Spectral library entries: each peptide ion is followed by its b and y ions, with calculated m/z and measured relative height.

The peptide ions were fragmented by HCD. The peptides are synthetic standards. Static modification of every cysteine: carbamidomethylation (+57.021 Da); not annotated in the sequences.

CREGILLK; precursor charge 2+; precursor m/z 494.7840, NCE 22
147.113,681 (y1)
260.197,362 (y2)
365.189,183 (b6++)
373.281,105 (y3)
421.731,133 (b7++)
446.182,45 (b3)
543.386,44 (y5)
616.287,244 (b5)
672.429,39 (y6)
729.371,926 (b6)
842.455,999 (b7)

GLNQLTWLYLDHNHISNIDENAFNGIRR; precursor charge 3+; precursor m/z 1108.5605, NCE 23
175.119,208 (y1)
413.214,351 (b4)
526.298,348 (b5)
538.783,261 (y9++)
627.346,219 (b6)
753.376,241 (y13++)
813.425,140 (b7)
878.448,195 (y15++)
1003.999,829 (y17++)
1061.512,470 (y18++)
1076.560,386 (y9)
1089.573,141 (b9)
1118.054,522 (y19++)
1199.586,952 (y20++)
1256.128,777 (y21++)
1349.168,861 (y22++)
1399.692,999 (y23++)
1456.234,386 (y24++)

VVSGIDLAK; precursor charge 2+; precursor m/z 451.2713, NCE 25
147.113,20 (y1)
199.144,260 (b2)
218.150,13 (y2)
286.176,26 (b3)
331.234,19 (y3)
343.198,9 (b4)
352.203,15 (y7++)
401.737,30 (y8++)
446.261,35 (y4)
559.345,16 (y5)
616.366,75 (y6)
703.398,999 (y7)
802.467,126 (y8)